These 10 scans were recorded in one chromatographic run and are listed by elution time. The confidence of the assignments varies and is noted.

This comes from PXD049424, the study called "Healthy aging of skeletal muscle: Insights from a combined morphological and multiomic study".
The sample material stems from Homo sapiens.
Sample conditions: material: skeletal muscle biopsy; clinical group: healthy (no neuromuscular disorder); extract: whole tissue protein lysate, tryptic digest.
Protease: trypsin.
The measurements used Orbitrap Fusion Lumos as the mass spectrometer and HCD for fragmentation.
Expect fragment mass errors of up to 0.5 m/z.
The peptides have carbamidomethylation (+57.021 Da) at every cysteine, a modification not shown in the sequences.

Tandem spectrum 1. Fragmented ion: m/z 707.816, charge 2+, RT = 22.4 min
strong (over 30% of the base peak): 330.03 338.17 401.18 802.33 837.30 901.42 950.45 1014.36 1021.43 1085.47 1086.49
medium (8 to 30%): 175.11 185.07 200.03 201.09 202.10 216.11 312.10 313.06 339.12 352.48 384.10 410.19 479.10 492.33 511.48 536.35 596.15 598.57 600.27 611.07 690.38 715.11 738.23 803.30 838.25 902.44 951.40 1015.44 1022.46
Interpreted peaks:
175.11 → y1 +R
338.17 → y2 +Y
600.27 → y4 +M(ox)D
802.33 → y6 +SD
901.42 → y7 +V
1014.36 → y8 +L
1085.47 → y9 +A
202.10 → b2 +NS
330.03 → b3 +Q
401.18 → b4 +A
185.07 → b2-NH3
312.10 → b3-H2O
313.06 → b3-NH3
384.10 → b4-NH3
803.30 → y6 isotope
902.44 → y7 isotope
1015.44 → y8 isotope
1086.49 → y9 isotope
Best candidate: NSQALVSDM(ox)DYR, 0.99
Backbone bonds with an ion: 8 of 11; Organism: Homo sapiens

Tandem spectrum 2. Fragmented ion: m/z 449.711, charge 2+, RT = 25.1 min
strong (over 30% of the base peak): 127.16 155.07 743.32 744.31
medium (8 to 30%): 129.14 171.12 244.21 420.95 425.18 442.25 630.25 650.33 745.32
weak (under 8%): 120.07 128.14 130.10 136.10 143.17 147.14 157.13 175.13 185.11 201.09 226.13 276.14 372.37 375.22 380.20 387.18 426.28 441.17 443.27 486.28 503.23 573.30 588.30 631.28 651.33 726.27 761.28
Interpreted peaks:
147.14 → y1 +K
244.21 → y2 +P
375.22 → y3 +M
503.23 → y4 +Q
650.33 → y5 +F
129.14 → y1-H2O
226.13 → y2-H2O
486.28 → y4-NH3
651.33 → y5 isotope
Best candidate: M(ox)TFQMPK, 0.90
Backbone bonds with an ion: 5 of 6; Organism: Homo sapiens

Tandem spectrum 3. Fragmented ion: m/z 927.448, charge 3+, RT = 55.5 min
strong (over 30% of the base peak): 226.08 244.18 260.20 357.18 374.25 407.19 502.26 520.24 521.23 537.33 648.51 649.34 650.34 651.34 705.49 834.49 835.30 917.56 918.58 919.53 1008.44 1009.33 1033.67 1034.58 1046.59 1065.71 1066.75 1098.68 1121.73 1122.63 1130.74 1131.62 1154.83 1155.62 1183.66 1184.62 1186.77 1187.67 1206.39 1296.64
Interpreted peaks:
260.20 → y2 +LK
374.25 → y3 +N
537.33 → y4 +Y
650.34 → y5 +L
834.49 → y14^2+
407.19 → b3 +YDK
520.24 → b4 +I
651.34 → y5 isotope
Best candidate: YDKIEDM(ox)AMM(ox)THLHEPGVLYNLK, 0.30 or YDKIEDMAM(ox)M(ox)THLHEPGVLYNLK, 0.25 or YDKIEDM(ox)AM(ox)MTHLHEPGVLYNLK, 0.20 or YDKIEDM(ox)AMMTHLHEP(ox)GVLYNLK, 0.05
Positional isomers that this scan does not fully resolve.

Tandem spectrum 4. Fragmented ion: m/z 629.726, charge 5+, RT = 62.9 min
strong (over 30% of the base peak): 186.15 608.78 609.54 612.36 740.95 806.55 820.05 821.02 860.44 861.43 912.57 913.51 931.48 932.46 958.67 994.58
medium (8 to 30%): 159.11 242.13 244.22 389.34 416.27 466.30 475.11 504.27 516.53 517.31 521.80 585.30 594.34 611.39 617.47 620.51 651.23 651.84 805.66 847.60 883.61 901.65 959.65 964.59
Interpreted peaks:
389.34 → y3 +KNK
504.27 → y4 +D
617.47 → y5 +L
860.44 → y7 +GW
931.48 → y8 +A
847.60 → y15^2+
964.59 → y17^2+ +YA
186.15 → b2 +GK
242.13 → b5^2+ +PEA
620.51 → b6 +H
805.66 → b15^2+
912.57 → b17^2+ +VD
608.78 → b17^3+
244.22 → y2-NH3
466.30 → b5-NH3 or y8^2+
159.11 → immonium W
861.43 → y7 isotope
932.46 → y8 isotope
Best candidate: GKPEAHFSLIHYAGTVDYNIAGWLDKNK, 0.90
Backbone bonds with an ion: 12 of 27; Organism: Homo sapiens

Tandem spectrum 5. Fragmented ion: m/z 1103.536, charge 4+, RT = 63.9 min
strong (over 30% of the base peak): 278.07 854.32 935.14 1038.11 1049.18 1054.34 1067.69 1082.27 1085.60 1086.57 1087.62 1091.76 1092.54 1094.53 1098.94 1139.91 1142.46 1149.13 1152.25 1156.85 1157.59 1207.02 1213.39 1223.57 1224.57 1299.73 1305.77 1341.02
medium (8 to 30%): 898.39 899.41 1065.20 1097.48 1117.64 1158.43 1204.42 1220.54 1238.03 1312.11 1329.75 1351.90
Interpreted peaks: none made
Best candidate: none found

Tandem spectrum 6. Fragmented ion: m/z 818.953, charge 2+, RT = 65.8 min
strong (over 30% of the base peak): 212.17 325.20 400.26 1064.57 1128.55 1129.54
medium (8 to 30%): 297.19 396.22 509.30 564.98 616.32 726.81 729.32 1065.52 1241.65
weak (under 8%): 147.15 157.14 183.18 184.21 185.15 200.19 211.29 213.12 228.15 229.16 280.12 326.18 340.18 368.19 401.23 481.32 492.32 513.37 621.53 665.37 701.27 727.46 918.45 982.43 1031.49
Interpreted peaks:
147.15 → y1 +K
400.26 → y4 +PGV
513.37 → y5 +L
918.45 → y8 +EM(ox)E
1031.49 → y9 +L
1128.55 → y10 +P
564.98 → y10^2+
1241.65 → y11 +I
621.53 → y11^2+
726.81 → y13^2+ +PN
185.15 → b2 +LA
396.22 → b4 +PN
509.30 → b5 +I
228.15 → y2-H2O
229.16 → y2-NH3
492.32 → b5-NH3
157.14 → a2
368.19 → a4
481.32 → a5
401.23 → y4 isotope
1129.54 → y10 isotope
Best candidate: LAPNIPLEM(ox)ELPGVK, 0.99
Backbone bonds with an ion: 8 of 14; Organism: Homo sapiens

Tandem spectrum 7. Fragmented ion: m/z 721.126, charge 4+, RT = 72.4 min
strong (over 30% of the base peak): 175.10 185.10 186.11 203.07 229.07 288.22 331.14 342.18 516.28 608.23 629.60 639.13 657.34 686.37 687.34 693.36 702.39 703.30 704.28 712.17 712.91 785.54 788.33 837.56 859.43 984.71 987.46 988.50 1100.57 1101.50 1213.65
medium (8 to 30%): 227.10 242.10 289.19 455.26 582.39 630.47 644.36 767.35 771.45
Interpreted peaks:
331.14 → y3 +PSK
516.28 → y5 +GK
629.60 → y6 +I
686.37 → y7 +G
785.54 → y8 +V
837.56 → y16^2+
203.07 → b2 +TT
767.35 → y8-H2O
185.10 → b2-H2O
242.10 → b3-H2O
175.10 → a2
687.34 → y7 isotope
Best candidate: TTGLDEGLEYEFKVSAENIVGIGKPSK, 0.90
Backbone bonds with an ion: 7 of 26; Organism: Homo sapiens

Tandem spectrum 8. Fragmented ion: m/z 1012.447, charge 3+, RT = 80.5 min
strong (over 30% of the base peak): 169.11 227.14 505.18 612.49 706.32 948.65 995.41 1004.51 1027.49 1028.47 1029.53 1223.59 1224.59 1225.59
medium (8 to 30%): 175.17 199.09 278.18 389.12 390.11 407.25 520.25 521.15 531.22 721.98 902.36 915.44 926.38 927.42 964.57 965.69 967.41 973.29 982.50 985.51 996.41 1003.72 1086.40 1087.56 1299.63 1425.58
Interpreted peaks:
278.18 → y2 +MK
407.25 → y3 +E
520.25 → y4 +L
706.32 → y5 +W
926.38 → y7 +GY
1027.49 → y8 +T
1223.59 → y10 +PV
612.49 → y10^2+
175.17 → b3^2+ +NSM(ox)
389.12 → y3-H2O
390.11 → y3-NH3
531.22 → b5-H2O
1028.47 → y8 isotope
Best candidate: NSM(ox)TVNWEEPEYDGGSPVTGYWLEMK, 0.90
Backbone bonds with an ion: 8 of 25; Organism: Homo sapiens

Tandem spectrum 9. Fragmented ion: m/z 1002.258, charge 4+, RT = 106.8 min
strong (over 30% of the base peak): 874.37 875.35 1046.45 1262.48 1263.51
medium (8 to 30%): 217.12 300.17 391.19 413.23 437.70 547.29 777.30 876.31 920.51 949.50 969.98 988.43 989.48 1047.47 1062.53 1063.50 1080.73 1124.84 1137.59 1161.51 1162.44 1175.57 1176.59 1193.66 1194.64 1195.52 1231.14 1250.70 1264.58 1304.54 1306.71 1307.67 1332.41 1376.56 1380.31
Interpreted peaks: none made
Best candidate: unidentified

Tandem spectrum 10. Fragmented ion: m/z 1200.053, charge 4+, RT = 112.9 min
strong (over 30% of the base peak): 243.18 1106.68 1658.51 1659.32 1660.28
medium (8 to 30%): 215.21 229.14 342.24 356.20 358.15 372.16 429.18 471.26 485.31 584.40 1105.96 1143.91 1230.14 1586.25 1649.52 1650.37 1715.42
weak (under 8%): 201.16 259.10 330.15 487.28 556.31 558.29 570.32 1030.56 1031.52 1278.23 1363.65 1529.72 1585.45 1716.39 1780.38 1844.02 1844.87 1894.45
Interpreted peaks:
1030.56 → y8
1363.65 → y11 +GEF
1278.23 → y20^2+
1658.51 → y26^2+
1105.96 → y26^3+
1143.91 → y27^3+ +I
1844.02 → y29^2+ +EE
243.18 → b2 +LE
356.20 → b3 +L
485.31 → b4 +E
584.40 → b5 +V
342.24 → b6^2+ +V
1649.52 → y26-H2O^2+
215.21 → a2
1031.52 → y8 isotope
Best candidate: LELEVVEAEVEEIPEEEEFHEVEEYFEEGEFHEVEEFIK, 0.90
Backbone bonds with an ion: 11 of 38; Organism: Homo sapiens